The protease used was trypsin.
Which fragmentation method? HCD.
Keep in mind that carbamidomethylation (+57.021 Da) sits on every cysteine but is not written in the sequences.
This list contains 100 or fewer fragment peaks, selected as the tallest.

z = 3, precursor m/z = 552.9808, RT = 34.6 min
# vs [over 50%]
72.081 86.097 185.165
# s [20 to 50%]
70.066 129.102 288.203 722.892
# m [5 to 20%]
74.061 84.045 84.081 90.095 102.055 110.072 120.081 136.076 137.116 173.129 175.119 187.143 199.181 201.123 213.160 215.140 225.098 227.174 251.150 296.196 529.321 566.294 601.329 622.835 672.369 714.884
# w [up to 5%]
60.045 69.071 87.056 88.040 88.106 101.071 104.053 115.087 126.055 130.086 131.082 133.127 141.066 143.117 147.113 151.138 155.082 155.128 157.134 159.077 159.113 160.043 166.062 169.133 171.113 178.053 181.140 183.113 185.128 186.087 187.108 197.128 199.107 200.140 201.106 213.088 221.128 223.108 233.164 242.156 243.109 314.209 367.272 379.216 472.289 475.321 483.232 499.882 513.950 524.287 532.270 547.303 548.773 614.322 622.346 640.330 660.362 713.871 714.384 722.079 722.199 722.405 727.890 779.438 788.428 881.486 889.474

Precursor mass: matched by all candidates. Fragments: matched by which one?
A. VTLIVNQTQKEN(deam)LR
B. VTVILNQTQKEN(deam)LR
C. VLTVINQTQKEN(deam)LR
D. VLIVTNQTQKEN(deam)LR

Answer: C
Counting the matched b and y ions gives 11 for A, 10 for B, 13 for C and 10 for D.

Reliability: 0.98
Peaks accounted for:
- y1, 175.12
- y2, 288.20
- y4, 532.27
- y5, 660.36
- y6, 788.43
- y7, 889.47
- y9^2+, 566.29
- y10^2+, 622.84
- y11^2+, 672.37
- y12^2+, 722.89
- y13^2+, 779.44
- b2, 213.16
- b3, 314.21
- y10-NH3^2+, 614.32
- y12-NH3^2+, 714.38
- b3-H2O, 296.20
- a2, 185.17
- precursor-NH3^3+, 547.30
- internal TV-CO, 173.13
- internal TV-H2O, 183.11
- internal LT-CO, 187.14
- internal LT-H2O, 197.13
- internal TV, 201.12
- internal LT, 215.14
- internal NQ, 243.11
- Imm-V, 72.08
- Imm-T, 74.06
- Imm-E-H2O, 84.05
- Imm-K-NH3, 84.08
- Imm-L/I, 86.10
- Imm-N, 87.06
- Imm-Q, 101.07
- Imm-E, 102.06